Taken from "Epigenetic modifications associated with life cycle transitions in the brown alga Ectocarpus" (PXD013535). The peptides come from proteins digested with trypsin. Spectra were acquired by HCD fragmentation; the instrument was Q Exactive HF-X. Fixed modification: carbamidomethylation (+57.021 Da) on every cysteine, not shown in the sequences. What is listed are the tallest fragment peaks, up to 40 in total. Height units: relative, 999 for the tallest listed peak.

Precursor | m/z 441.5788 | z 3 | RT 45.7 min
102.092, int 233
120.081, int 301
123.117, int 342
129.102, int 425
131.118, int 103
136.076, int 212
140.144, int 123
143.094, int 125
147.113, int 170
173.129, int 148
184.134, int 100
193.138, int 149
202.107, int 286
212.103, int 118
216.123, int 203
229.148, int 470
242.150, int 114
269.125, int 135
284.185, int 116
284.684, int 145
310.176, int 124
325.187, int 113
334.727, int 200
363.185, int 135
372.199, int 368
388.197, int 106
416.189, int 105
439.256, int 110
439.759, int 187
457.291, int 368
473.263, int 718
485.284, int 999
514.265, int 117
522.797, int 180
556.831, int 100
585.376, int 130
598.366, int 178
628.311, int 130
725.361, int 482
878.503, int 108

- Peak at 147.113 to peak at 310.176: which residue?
  A difference of 163.063 is observed; it matches tyrosine (Y), residue mass 163.063.

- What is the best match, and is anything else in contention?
  TRNILPNGFYK
Match confidence: 0.99
Runners-up: nothing close

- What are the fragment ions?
  120.081,immonium F
129.102,y1-18
136.076,immonium Y
147.113,y1
269.125,internal-PNG
310.176,y2
325.187,internal-LPN
363.185,y6^2+
372.199,b3
457.291,a4
485.284,b4
514.265,y4
598.366,b5
628.311,y5
725.361,y6

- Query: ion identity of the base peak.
  The ion b4 gives the peak at m/z 485.284; it corresponds to the first 4 residues (TRNI), charge 1+.

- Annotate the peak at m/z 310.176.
  m/z: 310.176 | Ion: y2 | Description: the last 2 residues (YK), charge 1+

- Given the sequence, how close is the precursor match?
  The theoretical value, m/z 441.5787, yields a relative error of +0.2 ppm.

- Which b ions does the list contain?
  b3, b4 and b5.